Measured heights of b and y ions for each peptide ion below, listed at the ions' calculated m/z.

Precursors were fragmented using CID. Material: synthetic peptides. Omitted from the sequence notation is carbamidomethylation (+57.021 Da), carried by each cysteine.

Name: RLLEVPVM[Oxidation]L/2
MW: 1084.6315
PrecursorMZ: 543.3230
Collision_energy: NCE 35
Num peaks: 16
270.192 4 b2
279.137 140 y2
354.724 4 b6²⁺
378.206 7 y3
383.277 20 b3
404.258 14 b7²⁺
475.258 887 y4
477.776 924 b8²⁺
512.319 124 b4
574.327 96 y5
611.388 999 b5
703.370 12 y6
708.440 8 b6
807.509 222 b7
816.454 3 y7
954.544 43 b8

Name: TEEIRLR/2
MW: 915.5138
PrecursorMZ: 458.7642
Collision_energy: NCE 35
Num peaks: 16
175.119 295 y1
231.098 279 b2
279.198 999 y4²⁺
288.203 181 y2
315.166 4 b5²⁺
343.719 994 y5²⁺
360.140 137 b3
371.708 7 b6²⁺
408.240 109 y6²⁺
444.304 95 y3
473.224 13 b4
557.388 98 y4
629.325 213 b5
686.431 130 y5
742.409 232 b6
815.473 9 y6

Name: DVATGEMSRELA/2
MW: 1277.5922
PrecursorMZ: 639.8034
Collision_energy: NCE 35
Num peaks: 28
203.139 14 y2
215.103 11 b2
286.140 8 b3
332.182 8 y3
353.681 4 y6²⁺
387.187 24 b4
418.203 2 y7²⁺
444.209 15 b5
446.713 3 y8²⁺
474.216 15 b9²⁺
488.283 47 y4
497.237 28 y9²⁺
532.756 53 y10²⁺
538.737 200 b10²⁺
573.251 60 b6
575.315 41 y5
582.290 83 y11²⁺
595.280 999 b11²⁺
704.292 18 b7
706.355 25 y6
791.324 21 b8
835.398 13 y7
892.419 35 y8
947.425 45 b9
993.467 21 y9
1064.504 11 y10
1076.468 228 b10
1189.552 2 b11

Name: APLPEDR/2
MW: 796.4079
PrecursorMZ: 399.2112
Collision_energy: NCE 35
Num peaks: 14
169.097 189 b2
175.119 95 y1
258.624 64 y4²⁺
282.181 279 b3
290.146 53 y2
315.166 333 y5²⁺
363.693 506 y6²⁺
379.234 63 b4
419.188 41 y3
508.277 34 b5
516.241 999 y4
623.304 64 b6
629.325 267 y5
726.378 12 y6

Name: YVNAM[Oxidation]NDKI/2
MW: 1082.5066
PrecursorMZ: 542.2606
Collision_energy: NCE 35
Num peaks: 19
245.137 5 y4²⁺
260.197 35 y2
263.139 287 b2
354.173 11 y6²⁺
375.224 24 y3
377.182 115 b3
411.195 77 y7²⁺
448.219 57 b4
460.729 42 y8²⁺
476.713 100 b8²⁺
489.267 49 y4
595.254 57 b5
636.302 89 y5
707.339 163 y6
709.297 17 b6
821.382 999 y7
824.324 101 b7
920.451 16 y8
952.419 81 b8

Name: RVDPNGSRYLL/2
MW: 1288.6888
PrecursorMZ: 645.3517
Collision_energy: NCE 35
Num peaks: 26
245.186 3 y2
256.177 22 b2
320.164 1 b6²⁺
326.195 1 y5²⁺
363.680 1 b7²⁺
371.204 695 b3
408.249 1 y3
441.731 42 b8²⁺
460.253 4 y8²⁺
468.257 2 b4
523.262 19 b9²⁺
564.350 6 y4
567.301 5 y10²⁺
579.804 41 b10²⁺
582.299 13 b5
639.321 3 b6
651.382 4 y5
708.404 9 y6
726.353 7 b7
822.447 3 y7
882.454 1 b8
919.500 999 y8
1034.526 11 y9
1045.517 1 b9
1133.595 6 y10
1158.601 1 b10

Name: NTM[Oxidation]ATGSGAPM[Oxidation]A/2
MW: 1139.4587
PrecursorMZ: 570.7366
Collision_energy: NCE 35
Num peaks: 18
216.098 7 b2
237.090 9 y2
334.143 999 y3
363.133 43 b3
405.180 71 y4
434.170 138 b4
462.202 125 y5
535.218 333 b5
549.234 100 y6
592.240 46 b6
606.255 329 y7
679.272 64 b7
707.303 163 y8
736.293 40 b8
778.340 46 y9
807.330 506 b9
904.383 10 b10
1051.418 7 b11

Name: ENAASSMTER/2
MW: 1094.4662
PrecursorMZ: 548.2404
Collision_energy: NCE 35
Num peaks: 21
175.119 43 y1
244.093 56 b2
304.162 113 y2
312.145 1 y5²⁺
315.130 75 b3
386.167 79 b4
391.179 14 y7²⁺
405.209 376 y3
426.698 84 y8²⁺
473.199 36 b5
483.719 20 y9²⁺
536.250 251 y4
560.231 9 b6
623.282 730 y5
691.272 17 b7
710.314 999 y6
781.351 312 y7
792.319 12 b8
852.388 178 y8
921.362 29 b9
966.431 5 y9

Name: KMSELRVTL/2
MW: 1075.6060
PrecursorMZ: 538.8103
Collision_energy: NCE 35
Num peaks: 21
233.150 33 y2
260.143 78 b2
295.154 11 b5²⁺
301.205 2 y5²⁺
332.218 7 y3
347.175 16 b3
373.205 31 b6²⁺
409.243 26 y7²⁺
422.739 62 b7²⁺
473.263 293 b8²⁺
474.763 20 y8²⁺
476.217 48 b4
488.319 89 y4
589.301 15 b5
601.403 251 y5
730.446 114 y6
745.403 38 b6
817.478 999 y7
844.471 40 b7
945.519 12 b8
948.518 891 y8

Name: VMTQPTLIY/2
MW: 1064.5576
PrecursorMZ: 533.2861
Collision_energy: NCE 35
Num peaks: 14
182.081 662 y1
231.116 18 b2
295.165 127 y2
332.164 12 b3
460.222 61 b4
509.297 411 y4
557.275 305 b5
606.350 20 y5
658.323 19 b6
734.408 46 y6
771.407 173 b7
835.456 12 y7
884.491 999 b8
966.496 12 y8